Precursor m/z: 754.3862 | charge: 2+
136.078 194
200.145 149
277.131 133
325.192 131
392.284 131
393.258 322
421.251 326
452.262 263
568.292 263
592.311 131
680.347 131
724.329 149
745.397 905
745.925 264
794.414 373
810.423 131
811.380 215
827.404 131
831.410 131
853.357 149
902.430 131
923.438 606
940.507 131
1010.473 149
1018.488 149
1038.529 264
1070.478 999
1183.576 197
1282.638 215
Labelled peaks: 680.347 y6+, 923.438 y8+ +EN, 1070.478 y9+ +F, 1183.576 y10+ +I, 1282.638 y11+ +V, 325.192 b3+ +QPV, 421.251 b4-NH3+, 810.423 b7-H2O+, 136.078 imm Y
First choice: QPVIFENPMYAAK
Confidence: 90%
Elemental formula: C70H106N16O19S
Explained intensity: 39%
Backbone bonds with an ion: 5 of 12
From protein: Low-density lipoprotein receptor-related protein 2 (Lrp2, A2ARV4)
Organism: Mus musculus
Residues the ladder does not order: Q1-P2, E6-N7, P8-K13

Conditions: This sample is of Mus musculus origin. The sample was digested using trypsin. Measurements were performed with TripleTOF 5600 as the instrument.